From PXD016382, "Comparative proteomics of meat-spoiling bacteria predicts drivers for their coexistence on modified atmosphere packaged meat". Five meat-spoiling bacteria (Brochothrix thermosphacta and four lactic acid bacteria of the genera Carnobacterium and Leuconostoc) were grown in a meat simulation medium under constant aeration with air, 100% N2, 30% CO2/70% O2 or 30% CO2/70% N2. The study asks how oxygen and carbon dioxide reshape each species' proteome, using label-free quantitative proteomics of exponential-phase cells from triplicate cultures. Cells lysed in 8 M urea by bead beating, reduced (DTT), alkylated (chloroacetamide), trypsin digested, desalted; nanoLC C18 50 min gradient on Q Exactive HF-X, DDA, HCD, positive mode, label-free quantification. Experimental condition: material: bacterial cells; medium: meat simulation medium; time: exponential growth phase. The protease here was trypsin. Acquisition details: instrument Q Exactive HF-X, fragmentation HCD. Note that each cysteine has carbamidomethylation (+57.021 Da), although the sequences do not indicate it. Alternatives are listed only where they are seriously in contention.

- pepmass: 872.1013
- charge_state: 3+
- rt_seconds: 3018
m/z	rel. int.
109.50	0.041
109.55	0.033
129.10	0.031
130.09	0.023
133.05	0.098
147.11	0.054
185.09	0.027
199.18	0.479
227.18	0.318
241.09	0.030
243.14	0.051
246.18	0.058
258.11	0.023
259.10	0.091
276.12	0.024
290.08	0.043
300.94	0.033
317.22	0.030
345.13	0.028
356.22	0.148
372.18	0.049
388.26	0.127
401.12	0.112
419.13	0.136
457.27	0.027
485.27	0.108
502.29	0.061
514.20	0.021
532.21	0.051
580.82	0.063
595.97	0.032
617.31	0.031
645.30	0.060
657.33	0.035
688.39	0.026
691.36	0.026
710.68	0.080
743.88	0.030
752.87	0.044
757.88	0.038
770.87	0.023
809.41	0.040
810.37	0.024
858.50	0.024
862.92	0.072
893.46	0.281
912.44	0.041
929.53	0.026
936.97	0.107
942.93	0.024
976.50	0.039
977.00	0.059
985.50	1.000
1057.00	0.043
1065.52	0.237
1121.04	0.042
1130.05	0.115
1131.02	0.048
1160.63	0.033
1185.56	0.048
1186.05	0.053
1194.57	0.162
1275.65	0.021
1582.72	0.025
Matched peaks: y1-H2O 129.10, y1-NH3 130.09, immonium C(cam) 133.05, y1 147.11, int. PS 185.09, a2 199.18, b2 227.18, int. EE-H2O 241.09, int. IE 243.14, y2 246.18, int. DAA 258.11, int. EE 259.10, int. EC 290.08, y3 317.22, int. CPS 345.13, b3 356.22, int. IEE 372.18, y4 388.26, int. EEC-H2O 401.12, int. EEC 419.13, a4 457.27, b4 485.27, int. IEEC 532.21, y11(2+) 580.82, a5 617.31, b5 645.30, y7 691.36, y14(2+) 752.87, y15(2+) 809.41, y17(2+) 893.46, y18(2+) 936.97, y19-H2O(2+) 976.50, y19-NH3(2+) 977.00, y19(2+) 985.50, y20-NH3(2+) 1057.00, y20(2+) 1065.52, y21-H2O(2+) 1121.04, y21(2+) 1130.05, y11 1160.63, y22-H2O(2+) 1185.56, y22-NH3(2+) 1186.05, y22(2+) 1194.57, y12 1275.65
First choice: LIEECPSPALNDDLRAEMGDAAVK - very high, 99%
Modified residues: only the fixed ones
Elemental formula: C109H180N30O40S2
Protein: Biotin carboxylase (accC, A0A2X0Q9Z0)
Position in protein: 238-261
Protein's organism: Brochothrix thermosphacta
Order not fixed by the main ion series: P8-A9, N11-D12, L14-E17, M18-D20